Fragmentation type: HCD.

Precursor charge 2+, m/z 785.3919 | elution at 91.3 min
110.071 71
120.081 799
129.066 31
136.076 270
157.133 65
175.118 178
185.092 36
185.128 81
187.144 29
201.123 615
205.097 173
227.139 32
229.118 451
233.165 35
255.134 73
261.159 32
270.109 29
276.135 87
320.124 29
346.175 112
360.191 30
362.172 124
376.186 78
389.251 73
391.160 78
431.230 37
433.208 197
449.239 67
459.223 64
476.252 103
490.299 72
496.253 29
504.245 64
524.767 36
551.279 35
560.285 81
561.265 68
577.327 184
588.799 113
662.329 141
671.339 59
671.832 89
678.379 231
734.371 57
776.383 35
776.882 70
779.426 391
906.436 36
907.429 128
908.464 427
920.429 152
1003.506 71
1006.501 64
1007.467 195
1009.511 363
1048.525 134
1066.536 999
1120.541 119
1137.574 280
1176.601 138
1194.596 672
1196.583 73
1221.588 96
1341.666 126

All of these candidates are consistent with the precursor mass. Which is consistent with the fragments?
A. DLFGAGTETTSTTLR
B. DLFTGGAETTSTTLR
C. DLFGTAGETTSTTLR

A, i.e. DLFGAGTETTSTTLR.

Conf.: 99%
Fragment ions: 120.081 imm(F), 129.066 int. GA, 175.118 y1, 201.123 a2, 205.097 int. FG, 229.118 b2, 233.165 int. LF-28, 261.159 int. LF, 276.135 int. FGA, 376.186 b3, 389.251 y3, 433.208 b4, 476.252 a5, 490.299 y4, 496.253 y9-18(2+), 504.245 b5, 524.767 y10-18(2+), 560.285 y11-18(2+), 561.265 b6, 577.327 y5, 588.799 y12-18(2+), 662.329 y13-18(2+), 671.339 y13(2+), 678.379 y6, 776.383 p-18(2+), 776.882 p-17(2+), 779.426 y7, 908.464 y8, 1009.511 y9, 1048.525 y10-18, 1066.536 y10, 1120.541 y11-17, 1137.574 y11, 1194.596 y12, 1341.666 y13